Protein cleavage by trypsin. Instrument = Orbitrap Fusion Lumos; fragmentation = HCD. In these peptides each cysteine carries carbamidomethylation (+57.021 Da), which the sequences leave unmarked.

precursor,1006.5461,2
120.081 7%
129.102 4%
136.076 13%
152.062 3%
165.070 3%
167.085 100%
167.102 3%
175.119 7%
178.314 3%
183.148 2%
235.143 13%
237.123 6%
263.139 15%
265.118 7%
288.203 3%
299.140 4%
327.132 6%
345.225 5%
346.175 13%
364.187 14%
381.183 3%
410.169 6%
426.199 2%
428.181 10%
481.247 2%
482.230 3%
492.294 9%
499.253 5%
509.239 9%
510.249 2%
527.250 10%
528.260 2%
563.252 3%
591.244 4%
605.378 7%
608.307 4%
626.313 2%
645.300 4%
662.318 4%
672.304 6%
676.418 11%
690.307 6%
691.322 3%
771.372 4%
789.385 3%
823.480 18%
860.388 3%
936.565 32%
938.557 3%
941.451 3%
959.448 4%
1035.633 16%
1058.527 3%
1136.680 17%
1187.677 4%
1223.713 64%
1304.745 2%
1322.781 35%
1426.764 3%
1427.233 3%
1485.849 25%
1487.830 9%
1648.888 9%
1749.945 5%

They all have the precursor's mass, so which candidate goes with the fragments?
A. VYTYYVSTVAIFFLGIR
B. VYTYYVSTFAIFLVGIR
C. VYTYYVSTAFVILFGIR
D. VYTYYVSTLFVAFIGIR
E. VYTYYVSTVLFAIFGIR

E; VYTYYVSTVLFAIFGIR. b and y ions matched in the spectrum: 17 for A, 15 for B, 17 for C, 17 for D and 19 for E.

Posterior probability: 99%
Peak identities: 120.081 (imm F) | 136.076 (imm Y) | 175.119 (y1) | 235.143 (a2) | 237.123 (YT-28 internal) | 263.139 (b2) | 265.118 (YT internal) | 288.203 (y2) | 299.140 (YY-28 internal) | 327.132 (YY internal) | 345.225 (y3) | 346.175 (b3-18) | 364.187 (b3) | 410.169 (YTY-18 internal) | 426.199 (YYV internal) | 428.181 (YTY internal) | 492.294 (y4) | 499.253 (a4) | 509.239 (b4-18) | 527.250 (b4) | 591.244 (YTYY internal) | 605.378 (y5) | 662.318 (a5) | 672.304 (b5-18) | 676.418 (y6) | 690.307 (b5) | 771.372 (b6-18) | 789.385 (b6) | 823.480 (y7) | 936.565 (y8) | 959.448 (b8-18) | 1035.633 (y9) | 1058.527 (b9-18) | 1136.680 (y10) | 1223.713 (y11) | 1322.781 (y12) | 1485.849 (y13) | 1749.945 (y15)